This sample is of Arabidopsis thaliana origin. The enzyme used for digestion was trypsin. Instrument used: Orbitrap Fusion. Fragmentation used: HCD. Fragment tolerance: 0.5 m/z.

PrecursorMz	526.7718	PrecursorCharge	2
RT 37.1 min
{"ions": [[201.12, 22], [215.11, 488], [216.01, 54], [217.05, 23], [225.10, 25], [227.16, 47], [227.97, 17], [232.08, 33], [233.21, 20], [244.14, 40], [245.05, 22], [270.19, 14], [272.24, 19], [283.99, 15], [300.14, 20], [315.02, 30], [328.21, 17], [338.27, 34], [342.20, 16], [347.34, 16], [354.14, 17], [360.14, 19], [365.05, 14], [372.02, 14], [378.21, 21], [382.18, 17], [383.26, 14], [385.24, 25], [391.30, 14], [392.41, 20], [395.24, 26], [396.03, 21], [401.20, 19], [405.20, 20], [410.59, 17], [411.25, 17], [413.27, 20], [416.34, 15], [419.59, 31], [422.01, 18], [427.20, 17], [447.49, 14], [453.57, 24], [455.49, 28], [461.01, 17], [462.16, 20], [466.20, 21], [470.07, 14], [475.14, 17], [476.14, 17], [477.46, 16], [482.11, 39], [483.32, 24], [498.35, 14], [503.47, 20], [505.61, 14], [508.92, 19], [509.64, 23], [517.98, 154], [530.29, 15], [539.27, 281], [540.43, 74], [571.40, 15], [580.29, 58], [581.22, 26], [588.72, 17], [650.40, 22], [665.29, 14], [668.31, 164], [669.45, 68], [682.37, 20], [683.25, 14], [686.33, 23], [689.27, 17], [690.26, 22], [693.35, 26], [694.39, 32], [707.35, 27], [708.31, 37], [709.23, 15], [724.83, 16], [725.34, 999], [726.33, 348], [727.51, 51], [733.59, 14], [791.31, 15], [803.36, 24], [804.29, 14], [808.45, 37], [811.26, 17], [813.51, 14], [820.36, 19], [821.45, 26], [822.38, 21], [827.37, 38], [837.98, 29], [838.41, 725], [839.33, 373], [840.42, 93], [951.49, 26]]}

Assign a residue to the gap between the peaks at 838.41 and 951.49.
Gap: 113.08 | Match: leucine or isoleucine (L/I) | Residue mass: 113.08

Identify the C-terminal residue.
Arginine, R.

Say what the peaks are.
| m/z | ion |
|---|---|
| 232.08 | y2 +GR |
| 395.24 | y3 +Y |
| 539.27 | y5 +GS |
| 668.31 | y6 +E |
| 725.34 | y7 +G |
| 838.41 | y8 +I |
| 951.49 | y9 +L |
| 215.11 | b2 +TL |
| 385.24 | b4 +IG |
| 821.45 | b8 |
| 378.21 | y3-NH3 |
| 707.35 | y7-H2O |
| 708.31 | y7-NH3 |
| 803.36 | b8-H2O |
| 517.98 | p-H2O^2+ |
| 540.43 | y5 13C |
| 669.45 | y6 13C |
| 709.23 | y7-NH3 13C |
| 726.33 | y7 13C |
| 804.29 | b8-H2O 13C |
| 839.33 | y8 13C |

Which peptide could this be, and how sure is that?
TLIGEGSYGR, probability 99%

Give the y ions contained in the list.
y2, y3, y5, y6, y7, y8 and y9.

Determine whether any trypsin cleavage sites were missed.
None.

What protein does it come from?
non-specific serine/threonine protein kinase (At1g48210, A0A384KW53), residues 72 to 81 (other genes whose proteins hold it: 1).

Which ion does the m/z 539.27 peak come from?
At m/z 539.27: y5, corresponding to the last 5 residues (GSYGR), charge 1+.